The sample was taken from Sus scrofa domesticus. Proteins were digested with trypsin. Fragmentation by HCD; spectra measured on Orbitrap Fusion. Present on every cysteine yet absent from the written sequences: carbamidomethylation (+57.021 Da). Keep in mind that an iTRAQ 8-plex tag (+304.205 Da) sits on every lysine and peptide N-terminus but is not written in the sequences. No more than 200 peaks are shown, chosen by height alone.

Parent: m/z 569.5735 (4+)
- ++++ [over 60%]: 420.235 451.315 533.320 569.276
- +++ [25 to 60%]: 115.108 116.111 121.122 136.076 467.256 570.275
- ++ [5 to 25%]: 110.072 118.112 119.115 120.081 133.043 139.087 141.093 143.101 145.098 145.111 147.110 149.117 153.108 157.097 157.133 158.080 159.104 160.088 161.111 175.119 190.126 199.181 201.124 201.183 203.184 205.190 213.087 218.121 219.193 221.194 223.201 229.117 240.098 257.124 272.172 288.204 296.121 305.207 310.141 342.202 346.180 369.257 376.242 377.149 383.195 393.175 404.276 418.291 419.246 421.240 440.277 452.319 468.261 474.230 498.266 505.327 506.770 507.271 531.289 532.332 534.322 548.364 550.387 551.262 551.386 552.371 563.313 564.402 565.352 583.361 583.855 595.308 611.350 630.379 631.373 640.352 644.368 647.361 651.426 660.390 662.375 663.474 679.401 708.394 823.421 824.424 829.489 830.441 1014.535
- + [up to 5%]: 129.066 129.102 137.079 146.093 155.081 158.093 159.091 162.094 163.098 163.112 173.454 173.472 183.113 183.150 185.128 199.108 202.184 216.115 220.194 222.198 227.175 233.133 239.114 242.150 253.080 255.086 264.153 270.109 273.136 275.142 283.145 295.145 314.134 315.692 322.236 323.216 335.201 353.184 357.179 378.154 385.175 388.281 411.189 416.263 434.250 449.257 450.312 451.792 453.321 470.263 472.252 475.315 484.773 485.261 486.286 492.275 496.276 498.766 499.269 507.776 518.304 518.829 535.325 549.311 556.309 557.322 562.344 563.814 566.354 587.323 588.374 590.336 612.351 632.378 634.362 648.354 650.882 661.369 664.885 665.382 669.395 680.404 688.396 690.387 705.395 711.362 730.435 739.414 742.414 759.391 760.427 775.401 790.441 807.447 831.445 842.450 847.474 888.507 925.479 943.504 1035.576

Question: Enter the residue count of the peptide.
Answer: 15 residues in total.

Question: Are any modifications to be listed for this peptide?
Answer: Nope.

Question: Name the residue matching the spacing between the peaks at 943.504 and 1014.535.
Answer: gap=71.031; residue=alanine (A); residue mass=71.037

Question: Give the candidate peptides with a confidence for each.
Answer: DLPPDTALLDLQNNK
Posterior probability: 99%

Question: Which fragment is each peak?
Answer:
y1	451.315
y2	565.352
y3	679.401
y4	807.447
y6	1035.576
y8++	631.373
b1	420.235
b2	533.320
b3	630.379
b5	842.450
b6	943.504
b7	1014.535
y3-NH3	662.375
y4-NH3	790.441
y10-H2O++	708.394
b6-H2O	925.479
a2	505.327
internal-PDT-H2O	296.121
internal-PDT	314.134
internal-LLD	342.202
internal-PPDTAL	595.308
reporter	115.108
reporter	116.111
reporter	118.112
reporter	119.115
reporter	121.122
b1 isotope	421.240
y1 isotope	452.319
y1 2nd isotope	453.321
b2 isotope	534.322
b2 2nd isotope	535.325
y2 isotope	566.354
y3 isotope	680.404

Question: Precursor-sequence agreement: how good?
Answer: The expected m/z is 569.5743, making the error -1.4 ppm.